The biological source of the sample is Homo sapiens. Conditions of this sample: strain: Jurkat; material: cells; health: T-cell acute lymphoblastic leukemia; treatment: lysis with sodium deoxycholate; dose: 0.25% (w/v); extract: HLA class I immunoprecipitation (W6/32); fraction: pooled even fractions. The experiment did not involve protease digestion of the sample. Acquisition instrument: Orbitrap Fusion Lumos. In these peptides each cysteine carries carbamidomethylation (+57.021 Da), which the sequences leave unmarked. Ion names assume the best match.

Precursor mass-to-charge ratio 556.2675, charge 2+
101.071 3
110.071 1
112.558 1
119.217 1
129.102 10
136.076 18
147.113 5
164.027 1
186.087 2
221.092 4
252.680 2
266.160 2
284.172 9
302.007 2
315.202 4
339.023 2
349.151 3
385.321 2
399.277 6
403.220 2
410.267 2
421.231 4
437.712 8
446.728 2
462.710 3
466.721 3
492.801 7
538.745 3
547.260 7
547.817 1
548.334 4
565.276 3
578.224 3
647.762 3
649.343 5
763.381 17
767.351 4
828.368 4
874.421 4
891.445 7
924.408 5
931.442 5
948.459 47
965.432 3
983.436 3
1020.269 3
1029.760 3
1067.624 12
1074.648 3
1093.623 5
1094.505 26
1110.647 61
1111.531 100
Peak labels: 101.071 immonium Q | 110.071 immonium H | 129.102 y1-H2O | 136.076 immonium Y | 147.113 y1 | 221.092 b2 | 266.160 y2-H2O | 284.172 y2 | 349.151 b3 | 403.220 y3-H2O | 421.231 y3 | 437.712 y7-NH3(2+) | 547.260 prec-H2O(2+) | 578.224 b5 | 649.343 y5 | 763.381 y6 | 828.368 b7 | 874.421 y7-NH3 | 891.445 y7 | 931.442 y8-NH3 | 948.459 y8 | 965.432 b8 | 1111.531 prec
Candidate: YGQNDIHHK - near certain, 99%
Formula: C48H70N16O15; Calculated mass: 1110.5207 Da; Share of listed intensity explained: 60%; Cleavages seen: 8 of 8; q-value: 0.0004; Organism: Homo sapiens; Neutral mass: 1110.520 Da